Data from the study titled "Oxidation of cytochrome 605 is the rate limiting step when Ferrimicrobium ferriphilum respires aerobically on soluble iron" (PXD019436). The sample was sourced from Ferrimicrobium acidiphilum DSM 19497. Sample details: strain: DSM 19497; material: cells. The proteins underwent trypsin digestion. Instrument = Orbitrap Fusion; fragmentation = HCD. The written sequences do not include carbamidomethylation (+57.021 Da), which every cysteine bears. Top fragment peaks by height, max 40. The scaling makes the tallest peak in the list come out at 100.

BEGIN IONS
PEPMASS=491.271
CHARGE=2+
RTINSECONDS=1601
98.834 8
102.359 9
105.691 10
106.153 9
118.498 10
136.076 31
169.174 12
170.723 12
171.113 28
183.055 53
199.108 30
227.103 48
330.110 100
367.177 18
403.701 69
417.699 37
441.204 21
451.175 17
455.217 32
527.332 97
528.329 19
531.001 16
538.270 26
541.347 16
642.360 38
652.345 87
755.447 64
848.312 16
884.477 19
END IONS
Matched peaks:
- y5, 527.33
- y6, 642.36
- y7, 755.45
- y8, 884.48
- b2, 227.10
- b4, 455.22
- a2, 199.11
Peptide call: PEIDPALAR
Match confidence: very high, 99%
Mods: none
Molecular formula: C43H72N12O14
Intensity explained: 35%
Bond coverage: 4 of 8
Source protein: NAD-dependent malic enzyme (FEAC_08740, A0A0D8FVY8)
Protein positions: 364-372
Specificity: one end was not made by the enzyme
Residues the ladder does not order: P5-R9